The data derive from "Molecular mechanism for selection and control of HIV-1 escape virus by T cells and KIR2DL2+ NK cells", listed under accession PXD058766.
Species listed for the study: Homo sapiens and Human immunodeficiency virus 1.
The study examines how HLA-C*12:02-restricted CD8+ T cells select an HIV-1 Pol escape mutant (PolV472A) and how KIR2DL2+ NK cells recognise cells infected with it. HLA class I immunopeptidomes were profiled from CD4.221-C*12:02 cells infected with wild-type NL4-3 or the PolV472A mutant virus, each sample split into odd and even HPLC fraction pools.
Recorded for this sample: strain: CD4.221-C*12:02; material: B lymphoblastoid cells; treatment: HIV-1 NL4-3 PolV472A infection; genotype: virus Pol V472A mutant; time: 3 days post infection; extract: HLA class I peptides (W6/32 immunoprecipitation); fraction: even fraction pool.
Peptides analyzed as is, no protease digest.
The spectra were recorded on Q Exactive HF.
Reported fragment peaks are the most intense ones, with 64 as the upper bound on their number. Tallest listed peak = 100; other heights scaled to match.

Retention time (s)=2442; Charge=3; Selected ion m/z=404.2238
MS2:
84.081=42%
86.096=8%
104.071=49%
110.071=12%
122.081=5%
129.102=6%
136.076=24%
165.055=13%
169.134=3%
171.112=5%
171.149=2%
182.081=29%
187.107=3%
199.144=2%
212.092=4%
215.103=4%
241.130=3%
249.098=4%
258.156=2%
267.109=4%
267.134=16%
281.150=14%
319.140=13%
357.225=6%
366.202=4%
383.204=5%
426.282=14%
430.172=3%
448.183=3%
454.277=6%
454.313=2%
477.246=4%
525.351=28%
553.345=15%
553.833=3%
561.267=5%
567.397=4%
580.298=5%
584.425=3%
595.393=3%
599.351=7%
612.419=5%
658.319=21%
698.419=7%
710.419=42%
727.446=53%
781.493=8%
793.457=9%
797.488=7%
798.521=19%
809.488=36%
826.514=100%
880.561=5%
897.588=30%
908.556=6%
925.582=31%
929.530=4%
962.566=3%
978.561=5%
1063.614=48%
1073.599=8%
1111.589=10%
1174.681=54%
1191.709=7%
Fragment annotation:
ion	m/z
y1	182.081
y2	319.140
y3	448.183
y4	561.267
y5	658.319
y9	1111.589
b3	357.225
b4	454.277
b5	553.345
y3-H2O	430.172
a4	426.282
a5	525.351
L/I immonium	86.096
H immonium	110.071
Y immonium	136.076
Top hit: VTRPVPLEHY
Confidence: 0.99
Mods: none
Chemical formula: C56H87N15O15
Mass error: -0.9 ppm
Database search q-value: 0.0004
From protein: Superkiller complex protein 2 (SKIC2, Q15477)
Precursor neutral mass: 1209.650 Da
Order not shown by the fragments: T2-R3